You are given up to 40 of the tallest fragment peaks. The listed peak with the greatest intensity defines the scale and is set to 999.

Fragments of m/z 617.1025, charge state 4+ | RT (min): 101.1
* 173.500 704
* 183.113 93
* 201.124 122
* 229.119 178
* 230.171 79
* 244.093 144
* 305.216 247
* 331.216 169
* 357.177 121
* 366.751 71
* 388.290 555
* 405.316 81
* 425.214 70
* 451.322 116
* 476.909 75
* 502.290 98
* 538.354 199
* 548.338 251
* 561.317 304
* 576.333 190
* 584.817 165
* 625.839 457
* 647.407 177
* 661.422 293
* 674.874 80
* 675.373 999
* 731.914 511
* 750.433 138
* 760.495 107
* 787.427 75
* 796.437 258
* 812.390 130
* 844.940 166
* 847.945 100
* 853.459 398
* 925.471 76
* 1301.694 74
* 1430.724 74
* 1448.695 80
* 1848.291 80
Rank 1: IDK[TMTpro]VNEIVETNRPDSK[TMTpro] [confident]
Modified residues: a TMTpro tag on K3 and a TMTpro tag on K16
Formula: C94[13C]14H183N25[15N]4O35
Theoretical neutral mass: 2464.3782 Da
Precursor mass error: +1.1 ppm
Cleavages seen: 11 of 15
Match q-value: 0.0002
Protein: 26S proteasome non-ATPase regulatory subunit 6 (Psmd6, Q99JI4)
Position in protein: 347-362
Precursor neutral mass: 2464.381 Da
Explained peaks: [(201.12, "a(2)"), (229.12, "b(2)"), (244.09, "int NE"), (305.22, "intact tag"), (331.22, "b(3)^2+"), (357.18, "int NEI"), (451.32, "y(1)"), (502.29, "b(6)^2+"), (538.35, "y(2)"), (548.34, "int DK[TMTpro]"), (561.32, "y(7)^2+"), (625.84, "y(8)^2+"), (647.41, "int DK[TMTpro]V"), (661.42, "b(3)"), (675.37, "y(9)^2+"), (731.91, "y(10)^2+"), (750.43, "y(4)"), (760.50, "b(4)"), (787.43, "y(11)-H2O^2+"), (796.44, "y(11)^2+"), (844.94, "y(12)-NH3^2+"), (853.46, "y(12)^2+")]

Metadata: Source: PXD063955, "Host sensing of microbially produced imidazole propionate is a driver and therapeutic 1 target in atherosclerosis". The sample is from Mus musculus. Peptides were produced with trypsin as the protease. For these measurements the instrument was Orbitrap Fusion and fragmentation was done by HCD.